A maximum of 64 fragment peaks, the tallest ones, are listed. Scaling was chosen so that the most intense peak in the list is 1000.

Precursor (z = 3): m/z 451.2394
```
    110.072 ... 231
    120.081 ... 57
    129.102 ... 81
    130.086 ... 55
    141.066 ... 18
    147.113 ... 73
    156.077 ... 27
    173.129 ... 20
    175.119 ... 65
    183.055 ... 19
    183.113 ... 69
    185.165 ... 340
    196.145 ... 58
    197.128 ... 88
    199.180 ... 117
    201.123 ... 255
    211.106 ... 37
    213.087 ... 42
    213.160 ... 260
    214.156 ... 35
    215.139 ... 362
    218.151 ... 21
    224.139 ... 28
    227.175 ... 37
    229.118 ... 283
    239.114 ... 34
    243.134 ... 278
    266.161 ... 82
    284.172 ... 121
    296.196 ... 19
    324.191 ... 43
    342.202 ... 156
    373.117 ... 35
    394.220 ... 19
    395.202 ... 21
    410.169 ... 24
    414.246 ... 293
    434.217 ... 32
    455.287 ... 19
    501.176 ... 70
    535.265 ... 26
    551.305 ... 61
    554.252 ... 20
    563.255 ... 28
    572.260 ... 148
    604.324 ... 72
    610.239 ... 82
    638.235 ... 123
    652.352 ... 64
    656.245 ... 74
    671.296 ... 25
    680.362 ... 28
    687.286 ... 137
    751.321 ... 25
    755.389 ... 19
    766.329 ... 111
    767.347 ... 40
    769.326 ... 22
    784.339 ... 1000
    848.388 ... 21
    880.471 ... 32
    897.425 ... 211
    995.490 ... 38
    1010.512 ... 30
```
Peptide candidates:
1. IEVILPDC[Carbamidomethyl]QHK, probability 99%
Calculated mass: 1350.6966 Da; Precursor error: -0.1 ppm; Species: Spodoptera frugiperda; Neutral mass: 1350.696 Da
Marked peaks:
110.072  imm. H
129.102  y1-H2O
130.086  y1-NH3
147.113  y1
185.165  int(VI-CO)
199.180  int(IL-CO)
201.123  int(EV-CO)
211.106  int(EV-H2O)
213.087  int(PD)
213.160  int(VI)
215.139  a2
227.175  int(IL)
229.118  int(EV)
243.134  b2
266.161  y2-H2O
284.172  y2
324.191  b3-H2O
342.202  b3
373.117  int(PDC[Carbamidomethyl])
394.220  y3-H2O
395.202  y3-NH3
455.287  b4
501.176  int(PDC[Carbamidomethyl]Q)
554.252  y4-H2O
572.260  y4
638.235  int(PDC[Carbamidomethyl]QH)
687.286  y5
766.329  y6-H2O
784.339  y6
897.425  y7
1010.512  y8

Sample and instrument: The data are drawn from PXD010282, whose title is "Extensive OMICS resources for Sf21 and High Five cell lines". The study covers Spodoptera frugiperda and Trichoplusia ni. Sample details: strain: Sf21; material: cells; extract: tryptic peptides, high pH reversed-phase prefractionated; method: MaxQuant Andromeda peak list, HCD FTMS. Digestion was done with trypsin. The software merged each recognised isotope cluster into one peak at charge 1.